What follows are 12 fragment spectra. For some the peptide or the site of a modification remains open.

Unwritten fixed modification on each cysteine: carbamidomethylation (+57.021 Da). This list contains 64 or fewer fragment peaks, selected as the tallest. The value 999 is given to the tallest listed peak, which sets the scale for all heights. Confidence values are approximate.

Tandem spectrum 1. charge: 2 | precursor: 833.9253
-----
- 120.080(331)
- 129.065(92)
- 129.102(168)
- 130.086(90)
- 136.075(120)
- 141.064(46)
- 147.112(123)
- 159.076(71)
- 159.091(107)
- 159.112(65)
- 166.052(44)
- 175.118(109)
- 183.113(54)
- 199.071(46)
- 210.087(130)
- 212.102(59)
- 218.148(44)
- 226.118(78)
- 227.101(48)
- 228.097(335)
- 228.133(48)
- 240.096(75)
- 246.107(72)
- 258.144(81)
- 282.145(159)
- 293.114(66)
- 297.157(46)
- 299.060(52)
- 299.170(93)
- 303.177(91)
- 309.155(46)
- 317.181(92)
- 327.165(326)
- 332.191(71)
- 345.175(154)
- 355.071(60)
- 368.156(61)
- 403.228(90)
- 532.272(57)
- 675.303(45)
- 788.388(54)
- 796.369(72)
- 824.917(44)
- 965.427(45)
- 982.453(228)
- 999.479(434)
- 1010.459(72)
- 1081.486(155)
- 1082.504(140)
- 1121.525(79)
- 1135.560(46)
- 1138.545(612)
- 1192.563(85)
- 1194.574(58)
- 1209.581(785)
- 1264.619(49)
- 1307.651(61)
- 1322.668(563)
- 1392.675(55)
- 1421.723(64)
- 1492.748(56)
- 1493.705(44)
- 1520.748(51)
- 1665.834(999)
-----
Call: GTSVIAGVWLEEAGQK + a sodium ion in place of a proton (+21.982 Da) (site open)
Chance of being right: 90%
Peak identities:
ion	m/z
y1	147.112
y3	332.191
y4	403.228
y5	532.272
y7	796.369
y8	982.453
y10	1138.545
y11	1209.581
y12	1322.668
y13	1421.723
b2	159.076
b3	246.107
b4	345.175
b11	1135.560
b12	1264.619
b14	1392.675
b15	1520.748
y1-18	129.102
y1-17	130.086
y2-17	258.144
y8-17	965.427
y10-17	1121.525
y11-17	1192.563
b2-18	141.064
b3-18	228.097
b4-18	327.165
a4	317.181
precursor-18^2	824.917
internal-AG	129.065
internal-AGV	228.133
W immonium	159.091

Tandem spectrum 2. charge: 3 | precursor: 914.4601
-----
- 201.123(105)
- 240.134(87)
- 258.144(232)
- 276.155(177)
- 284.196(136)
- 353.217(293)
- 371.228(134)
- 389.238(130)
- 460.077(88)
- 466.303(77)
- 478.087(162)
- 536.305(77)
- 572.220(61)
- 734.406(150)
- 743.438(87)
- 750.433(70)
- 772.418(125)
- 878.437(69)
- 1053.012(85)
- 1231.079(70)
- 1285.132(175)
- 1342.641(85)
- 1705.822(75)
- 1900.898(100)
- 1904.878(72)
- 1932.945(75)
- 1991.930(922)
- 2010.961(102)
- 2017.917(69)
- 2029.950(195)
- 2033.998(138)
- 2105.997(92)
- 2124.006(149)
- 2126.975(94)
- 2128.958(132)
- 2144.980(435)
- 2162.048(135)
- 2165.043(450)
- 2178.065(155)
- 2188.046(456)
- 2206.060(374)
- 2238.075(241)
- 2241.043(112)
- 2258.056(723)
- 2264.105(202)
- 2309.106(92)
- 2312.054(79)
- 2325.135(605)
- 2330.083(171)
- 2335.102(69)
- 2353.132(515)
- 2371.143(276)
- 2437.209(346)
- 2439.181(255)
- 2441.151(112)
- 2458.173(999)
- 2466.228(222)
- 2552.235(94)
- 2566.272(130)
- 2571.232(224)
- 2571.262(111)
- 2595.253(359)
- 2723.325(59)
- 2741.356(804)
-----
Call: GIISILDEECLRPGEATDLTFLEK with a sodium ion in place of a proton (+21.982 Da) (unlocalised)
Chance of being right: 90%
From protein: Unconventional myosin-Ic (Myo1c, Q63355)
Peak identities:
ion	m/z
y2	276.155
y3	389.238
y4	536.305
y6	750.433
y16	1900.898
y17	2029.950
y18	2144.980
y19	2258.056
y20	2371.143
y21	2458.173
y22	2571.262
b3	284.196
b4	371.228
b18	1991.930
b19^2	1053.012
b20	2206.060
b21	2353.132
b22	2466.228
b23	2595.253
y2-18	258.144
y18-18	2126.975
y19-17	2241.043
y21-17	2441.151
b4-18	353.217
b5-18	466.303
b20-18	2188.046
b21-18	2335.102
a20	2178.065
a21	2325.135
precursor	2741.356
internal-IS	201.123

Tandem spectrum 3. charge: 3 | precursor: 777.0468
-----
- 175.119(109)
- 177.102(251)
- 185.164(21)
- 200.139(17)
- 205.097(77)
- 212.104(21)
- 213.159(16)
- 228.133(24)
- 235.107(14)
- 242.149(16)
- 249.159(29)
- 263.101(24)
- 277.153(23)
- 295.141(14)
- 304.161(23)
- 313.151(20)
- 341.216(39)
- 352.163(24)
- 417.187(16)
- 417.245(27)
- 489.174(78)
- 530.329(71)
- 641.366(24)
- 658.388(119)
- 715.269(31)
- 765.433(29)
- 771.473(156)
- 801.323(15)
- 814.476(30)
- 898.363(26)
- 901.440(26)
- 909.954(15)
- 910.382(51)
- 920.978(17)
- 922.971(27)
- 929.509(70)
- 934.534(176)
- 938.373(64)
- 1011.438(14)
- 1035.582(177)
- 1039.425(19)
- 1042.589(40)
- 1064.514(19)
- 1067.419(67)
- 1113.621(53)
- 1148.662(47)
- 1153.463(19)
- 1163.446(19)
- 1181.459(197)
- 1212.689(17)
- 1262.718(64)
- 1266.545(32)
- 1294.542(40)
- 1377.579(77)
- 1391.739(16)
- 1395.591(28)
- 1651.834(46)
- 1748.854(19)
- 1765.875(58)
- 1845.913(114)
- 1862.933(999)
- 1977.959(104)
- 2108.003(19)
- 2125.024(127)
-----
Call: GFFDPNTHENLTYLQLLER + a sodium ion in place of a proton (+21.982 Da) (site open)
Chance of being right: 90%
Peak identities:
ion	m/z
y1	175.119
y2	304.161
y3	417.245
y4	530.329
y5	658.388
y6	771.473
y7	934.534
y8	1035.582
y9	1148.662
y10	1262.718
y11	1391.739
y15^2	920.978
y16	1977.959
y17	2125.024
b2	205.097
b3	352.163
b4	489.174
b7	801.323
b8	938.373
b9	1067.419
b10	1181.459
b11	1294.542
b12	1395.591
y5-17	641.366
y17-17	2108.003
b10-18	1163.446
b12-18	1377.579
a2	177.102
a8	910.382
a9	1039.425
a10	1153.463
a11	1266.545
internal-NL-28	200.139
internal-PN	212.104
internal-NL	228.133
internal-LQ	242.149
internal-YL-28	249.159
internal-YL	277.153
internal-FF	295.141
internal-PNT	313.151

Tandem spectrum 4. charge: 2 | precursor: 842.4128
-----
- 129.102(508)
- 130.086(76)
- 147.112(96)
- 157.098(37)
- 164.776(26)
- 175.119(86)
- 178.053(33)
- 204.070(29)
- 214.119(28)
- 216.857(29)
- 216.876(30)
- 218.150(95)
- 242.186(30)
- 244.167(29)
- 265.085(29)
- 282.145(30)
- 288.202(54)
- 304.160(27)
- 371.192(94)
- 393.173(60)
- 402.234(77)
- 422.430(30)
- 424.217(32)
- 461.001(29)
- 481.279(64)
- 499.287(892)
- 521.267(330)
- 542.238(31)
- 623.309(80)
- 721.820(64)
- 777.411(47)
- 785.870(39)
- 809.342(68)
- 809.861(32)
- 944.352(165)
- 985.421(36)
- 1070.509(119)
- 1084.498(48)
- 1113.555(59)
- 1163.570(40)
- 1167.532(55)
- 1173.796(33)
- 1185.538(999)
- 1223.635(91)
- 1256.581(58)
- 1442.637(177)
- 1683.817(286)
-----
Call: LKGEATVSFDDPPSAK with a sodium ion in place of a proton (+21.982 Da); the site is not settled
Chance of being right: 90%
Peak identities:
ion	m/z
y1	147.112
y2	218.150
y4	402.234
y9	985.421
y10	1084.498
y12	1256.581
y14	1442.637
y14^2	721.820
y15^2	785.870
b2	242.186
b5	499.287
b10	1070.509
b11	1185.538
y1-18	129.102
y1-17	130.086
b5-18	481.279
b11-18	1167.532
precursor	1683.817
internal-PPS	282.145

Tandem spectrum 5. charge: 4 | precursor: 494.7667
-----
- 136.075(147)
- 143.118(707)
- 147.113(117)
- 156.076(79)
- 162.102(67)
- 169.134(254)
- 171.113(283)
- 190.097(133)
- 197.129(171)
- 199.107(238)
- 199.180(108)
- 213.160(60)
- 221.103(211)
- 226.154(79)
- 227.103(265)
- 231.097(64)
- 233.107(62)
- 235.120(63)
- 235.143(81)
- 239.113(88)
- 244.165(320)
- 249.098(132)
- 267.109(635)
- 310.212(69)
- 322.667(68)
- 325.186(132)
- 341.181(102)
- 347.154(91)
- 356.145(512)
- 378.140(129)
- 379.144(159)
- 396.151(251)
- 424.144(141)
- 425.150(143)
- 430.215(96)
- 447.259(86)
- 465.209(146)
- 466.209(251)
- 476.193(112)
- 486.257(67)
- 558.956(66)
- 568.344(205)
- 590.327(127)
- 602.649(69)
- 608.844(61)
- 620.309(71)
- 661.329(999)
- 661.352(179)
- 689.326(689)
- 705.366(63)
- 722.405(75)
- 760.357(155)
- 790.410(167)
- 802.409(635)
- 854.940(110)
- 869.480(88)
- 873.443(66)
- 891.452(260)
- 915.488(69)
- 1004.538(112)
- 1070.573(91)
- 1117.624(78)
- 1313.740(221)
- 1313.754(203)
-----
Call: VAPEEHPVLLTEAPLNPK + a sodium ion in place of a proton (+21.982 Da) (site open)
Chance of being right: 90%
Peak identities:
ion	m/z
y1	147.113
y2	244.165
y5	568.344
y7	790.410
y8	891.452
y9	1004.538
y10	1117.624
y11^2	608.844
y12	1313.740
y15^2	854.940
y16^3	602.649
b2	171.113
b7	760.357
b8^2	430.215
b17^2	915.488
y2-18	226.154
y3-17	341.181
y8-18	873.443
a2	143.118
internal-PVL	310.212
internal-PLN	325.186
internal-PEE	356.145
internal-EEH-18	378.140
internal-EEH	396.151
internal-PEEHPV	689.326

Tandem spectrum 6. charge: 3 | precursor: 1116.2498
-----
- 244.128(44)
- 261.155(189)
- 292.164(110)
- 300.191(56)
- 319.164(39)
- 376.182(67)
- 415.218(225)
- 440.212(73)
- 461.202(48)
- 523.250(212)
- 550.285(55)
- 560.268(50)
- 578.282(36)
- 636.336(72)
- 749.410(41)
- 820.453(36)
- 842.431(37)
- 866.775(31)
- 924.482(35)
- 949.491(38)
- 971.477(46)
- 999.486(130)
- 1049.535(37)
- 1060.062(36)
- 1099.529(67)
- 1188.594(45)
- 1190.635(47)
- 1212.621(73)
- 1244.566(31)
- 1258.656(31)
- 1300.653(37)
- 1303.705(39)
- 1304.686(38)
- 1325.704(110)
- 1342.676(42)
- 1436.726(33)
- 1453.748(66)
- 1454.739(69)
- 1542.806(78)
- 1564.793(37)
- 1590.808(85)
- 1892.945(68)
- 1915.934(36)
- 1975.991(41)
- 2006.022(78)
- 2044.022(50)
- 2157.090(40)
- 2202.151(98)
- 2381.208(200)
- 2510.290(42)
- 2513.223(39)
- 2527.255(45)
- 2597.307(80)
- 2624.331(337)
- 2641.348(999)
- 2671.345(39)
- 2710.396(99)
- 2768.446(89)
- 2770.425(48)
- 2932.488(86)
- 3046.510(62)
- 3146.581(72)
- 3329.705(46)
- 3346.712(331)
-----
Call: SIVDYKPNLDLLEQQHQLIQEALIFDNK with a sodium ion in place of a proton (+21.982 Da) (unlocalised)
Chance of being right: 90%
Peak identities:
ion	m/z
y2	261.155
y3	376.182
y4	523.250
y5	636.336
y6	749.410
y7	820.453
y8	949.491
y10	1190.635
y11	1303.705
y16	1975.991
y18	2202.151
y22	2641.348
y24	2932.488
y26	3146.581
y26^3	1049.535
b3	300.191
b4	415.218
b5	578.282
b11	1258.656
b16	1915.934
b17	2044.022
b18	2157.090
b21	2527.255
y2-17	244.128
y22-17	2624.331
y26-18^2	1564.793
b5-18	560.268
b20-17	2381.208
b21-17	2510.290
a5	550.285
precursor	3346.712
internal-YK	292.164
internal-PNLD	440.212

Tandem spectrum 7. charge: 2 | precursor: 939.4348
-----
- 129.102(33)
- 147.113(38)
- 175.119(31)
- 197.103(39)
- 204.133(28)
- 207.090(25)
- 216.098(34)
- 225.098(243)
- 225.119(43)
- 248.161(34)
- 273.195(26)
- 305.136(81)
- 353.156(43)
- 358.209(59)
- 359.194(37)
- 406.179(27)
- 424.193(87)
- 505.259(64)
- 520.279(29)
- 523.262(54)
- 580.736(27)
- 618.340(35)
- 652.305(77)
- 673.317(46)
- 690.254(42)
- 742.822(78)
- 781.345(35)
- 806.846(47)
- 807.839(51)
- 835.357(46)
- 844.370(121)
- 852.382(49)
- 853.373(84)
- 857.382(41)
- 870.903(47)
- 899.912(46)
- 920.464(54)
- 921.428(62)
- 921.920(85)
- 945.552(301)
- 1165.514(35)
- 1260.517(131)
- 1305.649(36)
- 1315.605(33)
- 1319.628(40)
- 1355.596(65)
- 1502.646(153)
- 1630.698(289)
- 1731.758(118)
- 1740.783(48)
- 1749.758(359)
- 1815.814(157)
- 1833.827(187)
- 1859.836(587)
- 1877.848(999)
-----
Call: HSQAVEELAEQLEQTK with a potassium ion in place of a proton (+37.956 Da) (unlocalised)
Chance of being right: 90%
From protein: Myosin-9 (Myh9, Q62812)
Peak identities:
ion	m/z
y1	147.113
y2	248.161
y4	505.259
y5	618.340
y11	1355.596
y15	1740.783
y15^2	870.903
b2	225.098
b3	353.156
b4	424.193
b5	523.262
b6	652.305
b7	781.345
b11	1260.517
b13	1502.646
b14	1630.698
b15	1731.758
y1-18	129.102
y3-18	358.209
y3-17	359.194
b2-18	207.090
b4-18	406.179
b13-18^2	742.822
b14-18^2	806.846
b15-18^2	857.382
a2	197.103
precursor	1877.848

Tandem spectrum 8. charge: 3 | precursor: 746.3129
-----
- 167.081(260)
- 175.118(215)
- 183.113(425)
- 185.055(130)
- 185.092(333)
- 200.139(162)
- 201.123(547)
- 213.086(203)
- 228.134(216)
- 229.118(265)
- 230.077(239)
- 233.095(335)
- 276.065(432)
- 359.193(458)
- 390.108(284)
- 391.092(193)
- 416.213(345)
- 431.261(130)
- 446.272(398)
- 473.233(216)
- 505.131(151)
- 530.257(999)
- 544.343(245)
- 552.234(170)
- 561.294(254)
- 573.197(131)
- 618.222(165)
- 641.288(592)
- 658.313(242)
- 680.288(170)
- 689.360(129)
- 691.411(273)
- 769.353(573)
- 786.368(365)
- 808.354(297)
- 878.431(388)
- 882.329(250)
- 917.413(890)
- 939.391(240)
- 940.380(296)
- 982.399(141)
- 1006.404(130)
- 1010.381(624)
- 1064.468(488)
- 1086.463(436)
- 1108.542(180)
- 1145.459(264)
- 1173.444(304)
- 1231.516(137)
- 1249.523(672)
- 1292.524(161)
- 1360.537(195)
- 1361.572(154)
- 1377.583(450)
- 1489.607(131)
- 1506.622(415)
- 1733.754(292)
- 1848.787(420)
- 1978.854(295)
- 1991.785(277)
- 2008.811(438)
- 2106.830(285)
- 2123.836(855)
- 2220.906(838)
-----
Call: IDCDNLEQYFMQQGGGPDK with a sodium ion in place of a proton (+21.982 Da) (unlocalised)
Chance of being right: 90%
From protein: ATP-dependent RNA helicase DDX1 (Ddx1, Q641Y8)
Peak identities:
ion	m/z
y3	359.193
y4	416.213
y5	473.233
y6	530.257
y7	658.313
y8	786.368
y9	917.413
y10	1064.468
y13	1506.622
y15	1733.754
y16	1848.787
y17	2008.811
y18	2123.836
b2	229.118
b5	618.222
b7	882.329
b8	1010.381
b9	1173.444
y7-17	641.288
y8-17	769.353
y13-17	1489.607
y17-17	1991.785
y18-17	2106.830
a2	201.123
a9	1145.459
internal-PD-28	185.092
internal-NL-28	200.139
internal-PD	213.086
internal-NL	228.134
internal-DN	230.077
internal-DC	276.065
internal-CDN	390.108
internal-DCD	391.092
internal-DCDN	505.131

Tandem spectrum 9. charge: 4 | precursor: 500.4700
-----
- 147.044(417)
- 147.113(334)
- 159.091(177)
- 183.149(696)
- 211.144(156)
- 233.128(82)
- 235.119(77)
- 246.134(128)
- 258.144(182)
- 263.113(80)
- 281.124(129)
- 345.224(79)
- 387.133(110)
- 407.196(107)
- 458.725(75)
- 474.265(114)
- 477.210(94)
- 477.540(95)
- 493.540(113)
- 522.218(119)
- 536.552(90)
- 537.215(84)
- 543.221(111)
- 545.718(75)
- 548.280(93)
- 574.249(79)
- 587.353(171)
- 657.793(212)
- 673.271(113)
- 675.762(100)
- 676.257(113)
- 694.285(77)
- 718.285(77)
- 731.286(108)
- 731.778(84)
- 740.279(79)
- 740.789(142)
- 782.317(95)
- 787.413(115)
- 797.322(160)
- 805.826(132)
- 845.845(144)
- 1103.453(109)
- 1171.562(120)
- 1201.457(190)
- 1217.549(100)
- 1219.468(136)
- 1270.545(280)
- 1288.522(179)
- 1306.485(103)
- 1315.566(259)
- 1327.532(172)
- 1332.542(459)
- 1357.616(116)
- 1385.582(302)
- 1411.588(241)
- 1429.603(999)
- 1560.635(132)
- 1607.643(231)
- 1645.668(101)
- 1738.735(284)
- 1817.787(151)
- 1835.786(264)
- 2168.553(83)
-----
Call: YPIEHGIITNWDDMEK with a calcium ion in place of two protons (+37.947 Da) (unlocalised)
Chance of being right: 40%
Peak identities:
ion	m/z
y1	147.113
y3	407.196
y4	522.218
y14	1738.735
y15	1835.786
y2-18	258.144
y13-18	1607.643
y15-18	1817.787
a2	233.128
W immonium	159.091

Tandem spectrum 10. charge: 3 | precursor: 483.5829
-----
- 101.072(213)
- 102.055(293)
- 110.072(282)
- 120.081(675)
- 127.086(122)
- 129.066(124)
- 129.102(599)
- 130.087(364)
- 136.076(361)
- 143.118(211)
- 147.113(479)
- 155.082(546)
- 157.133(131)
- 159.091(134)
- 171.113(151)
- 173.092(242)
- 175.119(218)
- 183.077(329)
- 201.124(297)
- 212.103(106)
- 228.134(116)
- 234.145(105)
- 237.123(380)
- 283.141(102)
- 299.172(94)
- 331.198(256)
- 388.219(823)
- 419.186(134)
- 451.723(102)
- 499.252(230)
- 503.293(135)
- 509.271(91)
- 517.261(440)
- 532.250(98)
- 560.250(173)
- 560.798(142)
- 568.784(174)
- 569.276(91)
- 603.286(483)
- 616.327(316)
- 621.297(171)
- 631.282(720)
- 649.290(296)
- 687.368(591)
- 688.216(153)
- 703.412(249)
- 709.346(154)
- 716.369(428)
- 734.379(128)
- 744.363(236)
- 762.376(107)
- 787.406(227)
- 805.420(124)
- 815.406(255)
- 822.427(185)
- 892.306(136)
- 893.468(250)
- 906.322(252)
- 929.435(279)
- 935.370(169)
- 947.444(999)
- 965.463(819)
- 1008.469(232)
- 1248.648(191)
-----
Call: unidentified

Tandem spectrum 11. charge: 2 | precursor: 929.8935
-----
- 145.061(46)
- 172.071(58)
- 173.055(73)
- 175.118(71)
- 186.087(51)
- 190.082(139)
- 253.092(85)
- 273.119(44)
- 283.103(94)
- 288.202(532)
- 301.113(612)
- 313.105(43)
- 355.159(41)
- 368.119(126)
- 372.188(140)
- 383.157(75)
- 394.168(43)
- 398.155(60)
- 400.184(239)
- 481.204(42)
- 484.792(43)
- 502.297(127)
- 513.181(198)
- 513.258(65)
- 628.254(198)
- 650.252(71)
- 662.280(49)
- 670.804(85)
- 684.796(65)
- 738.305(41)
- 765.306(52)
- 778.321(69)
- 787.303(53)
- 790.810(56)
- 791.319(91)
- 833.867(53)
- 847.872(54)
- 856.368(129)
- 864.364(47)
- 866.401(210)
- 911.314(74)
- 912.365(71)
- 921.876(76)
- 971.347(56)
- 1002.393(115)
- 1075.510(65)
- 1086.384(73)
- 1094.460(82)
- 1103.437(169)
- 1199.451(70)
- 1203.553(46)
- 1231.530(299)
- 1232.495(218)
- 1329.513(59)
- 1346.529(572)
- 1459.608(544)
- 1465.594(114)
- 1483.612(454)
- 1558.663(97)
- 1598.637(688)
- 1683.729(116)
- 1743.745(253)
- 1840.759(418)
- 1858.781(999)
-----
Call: no confident match

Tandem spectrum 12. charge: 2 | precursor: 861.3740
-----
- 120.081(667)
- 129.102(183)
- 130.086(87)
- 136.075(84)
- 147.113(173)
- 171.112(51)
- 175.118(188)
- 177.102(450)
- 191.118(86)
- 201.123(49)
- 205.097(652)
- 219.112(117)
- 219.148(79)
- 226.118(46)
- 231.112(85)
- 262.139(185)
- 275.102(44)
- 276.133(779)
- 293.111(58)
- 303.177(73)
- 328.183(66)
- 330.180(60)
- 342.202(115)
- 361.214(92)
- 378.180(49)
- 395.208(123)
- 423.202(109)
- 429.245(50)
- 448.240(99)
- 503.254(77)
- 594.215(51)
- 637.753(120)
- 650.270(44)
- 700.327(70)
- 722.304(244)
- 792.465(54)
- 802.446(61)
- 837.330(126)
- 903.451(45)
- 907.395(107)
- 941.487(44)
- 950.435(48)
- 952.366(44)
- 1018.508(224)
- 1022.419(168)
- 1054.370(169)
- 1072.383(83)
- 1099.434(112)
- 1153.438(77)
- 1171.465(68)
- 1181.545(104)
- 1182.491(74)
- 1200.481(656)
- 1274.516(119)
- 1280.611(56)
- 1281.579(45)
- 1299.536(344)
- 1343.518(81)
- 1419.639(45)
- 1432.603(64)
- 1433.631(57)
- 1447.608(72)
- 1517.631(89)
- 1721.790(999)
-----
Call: GFAFVTFDDHDSVDK, carrying a sodium ion in place of a proton (+21.982 Da) at an undetermined site
Chance of being right: 90%
Peak identities:
ion	m/z
y1	147.113
y2	262.139
y3	361.214
y4	448.240
y6	700.327
y7	837.330
y8	952.366
y9	1099.434
y10	1200.481
y11	1299.536
y11^2	650.270
y13	1517.631
b2	205.097
b3	276.133
b4	423.202
b9	1022.419
b11	1274.516
b11^2	637.753
y1-18	129.102
y1-17	130.086
y10-18	1182.491
b12-18	1343.518
a2	177.102
a4	395.208
internal-FA-28	191.118
internal-VT	201.123
internal-FA	219.112
F immonium	120.081

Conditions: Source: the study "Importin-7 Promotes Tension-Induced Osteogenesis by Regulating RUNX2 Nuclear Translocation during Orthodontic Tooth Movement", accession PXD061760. Sampled organism(s): Rattus norvegicus. Proteolysis: trypsin. Acquired on Q Exactive. Fragment peaks have been charge-reduced to 1+ wherever their charge could be determined.